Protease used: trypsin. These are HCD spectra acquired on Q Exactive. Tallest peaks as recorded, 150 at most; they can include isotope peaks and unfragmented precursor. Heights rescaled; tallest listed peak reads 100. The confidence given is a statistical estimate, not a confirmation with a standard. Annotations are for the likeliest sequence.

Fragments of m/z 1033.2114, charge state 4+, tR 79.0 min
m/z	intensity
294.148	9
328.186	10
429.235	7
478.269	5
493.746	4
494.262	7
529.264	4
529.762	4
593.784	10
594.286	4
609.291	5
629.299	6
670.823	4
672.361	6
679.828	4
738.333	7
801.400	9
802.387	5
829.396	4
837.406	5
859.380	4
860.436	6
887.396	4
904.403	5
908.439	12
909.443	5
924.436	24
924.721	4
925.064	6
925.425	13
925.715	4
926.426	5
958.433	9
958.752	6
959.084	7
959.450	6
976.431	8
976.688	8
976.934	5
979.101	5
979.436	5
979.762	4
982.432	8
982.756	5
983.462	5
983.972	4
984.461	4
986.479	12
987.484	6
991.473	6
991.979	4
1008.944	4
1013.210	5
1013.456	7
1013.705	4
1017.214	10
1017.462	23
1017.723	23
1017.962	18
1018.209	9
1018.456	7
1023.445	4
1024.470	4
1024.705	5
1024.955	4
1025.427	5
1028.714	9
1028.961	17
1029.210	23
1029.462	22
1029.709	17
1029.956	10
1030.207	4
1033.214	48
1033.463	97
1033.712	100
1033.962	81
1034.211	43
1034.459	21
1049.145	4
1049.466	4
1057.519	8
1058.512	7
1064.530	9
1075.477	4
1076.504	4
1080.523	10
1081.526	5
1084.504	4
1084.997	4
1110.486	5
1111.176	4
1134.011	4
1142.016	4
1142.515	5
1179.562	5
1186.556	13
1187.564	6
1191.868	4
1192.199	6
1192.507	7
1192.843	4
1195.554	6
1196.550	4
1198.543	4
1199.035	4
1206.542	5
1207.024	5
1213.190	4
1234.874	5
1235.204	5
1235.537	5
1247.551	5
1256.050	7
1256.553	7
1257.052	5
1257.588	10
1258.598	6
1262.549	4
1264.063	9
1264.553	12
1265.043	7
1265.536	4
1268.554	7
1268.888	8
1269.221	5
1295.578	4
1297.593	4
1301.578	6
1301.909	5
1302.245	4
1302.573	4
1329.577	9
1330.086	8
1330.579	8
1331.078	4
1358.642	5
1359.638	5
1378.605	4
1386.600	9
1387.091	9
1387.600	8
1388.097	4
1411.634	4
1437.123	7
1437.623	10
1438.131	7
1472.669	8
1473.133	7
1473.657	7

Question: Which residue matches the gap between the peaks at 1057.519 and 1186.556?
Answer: The spacing of 129.037 matches glutamate (E), whose residue mass is 129.043.

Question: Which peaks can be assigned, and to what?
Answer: 294.148 y2 +M[+15.9949]K; 494.262 y4 +TV; 609.291 y5 +D; 738.333 y6 +E; 837.406 y7 +V; 924.436 y8 +S; 1080.523 y10 +GV; 1195.554 y11 +D; 1411.634 y13 +TD; 991.473 y18 2+; 1084.504 y20 2+ +AD; 1142.016 y21 2+ +D; 1206.542 y22 2+ +E; 1264.063 y23 2+ +D; 1329.577 y24 2+ +M; 1386.600 y25 2+ +N; 924.721 y25 3+; 1437.123 y26 2+ +T; 1110.486 y31 3+; 328.186 b3 +VEV; 429.235 b4 +T; 672.361 b6 +KD; 801.400 b7 +E; 986.479 b9 +GQ; 493.746 b9 2+; 1057.519 b10 +A; 529.264 b10 2+; 1186.556 b11 +E; 593.784 b11 2+; 1257.588 b12 +A; 629.299 b12 2+; 1358.642 b13 +T; 679.828 b13 2+; 1472.669 b14 +N; 979.101 b27 3+; 860.436 y8-CH4SO; 670.823 b13-H2O 2+; 1017.214 prec-CH4SO 4+; 1028.714 prec-H2O 4+; 1028.961 prec-NH3 4+; 1033.214 prec 4+; 529.762 b10 2+ M+1; 594.286 b11 2+ M+1; 979.436 b27 3+ M+1; 979.762 b27 3+ M+2; 987.484 b9 M+1; 991.979 y18 2+ M+1; 1017.462 prec-CH4SO 4+ M+1; 1029.210 prec-NH3 4+ M+1; 1029.462 prec-NH3 4+ M+2; 1029.709 prec-NH3 4+ M+3; 1033.463 prec 4+ M+1; 1033.712 prec 4+ M+2; 1033.962 prec 4+ M+3; 1081.526 y10 M+1; 1084.997 y20 2+ M+1; 1142.515 y21 2+ M+1; 1187.564 b11 M+1; 1196.550 y11 M+1; 1258.598 b12 M+1; 1330.086 y24 2+ M+1; 1330.579 y24 2+ M+2; 1331.078 y24 2+ M+3; 1359.638 b13 M+1; 1387.091 y25 2+ M+1; 1387.600 y25 2+ M+2; 1388.097 y25 2+ M+3; 1437.623 y26 2+ M+1; 1438.131 y26 2+ M+2

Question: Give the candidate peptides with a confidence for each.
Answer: VEVTKDEGQAEATNMDEDADGKKEQTDDGVSVEDTVM[+15.9949]K, 99%

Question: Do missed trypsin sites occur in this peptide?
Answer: Yes, 3; the enzyme did not cut after K5, K22 and K23.

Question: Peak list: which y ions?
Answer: y2, y4, y5, y6, y7, y8, y10, y11, y13, y18, y20, y21, y22, y23, y24, y25, y26 and y31.

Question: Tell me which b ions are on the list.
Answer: b3, b4, b6, b7, b9, b10, b11, b12, b13, b14 and b27.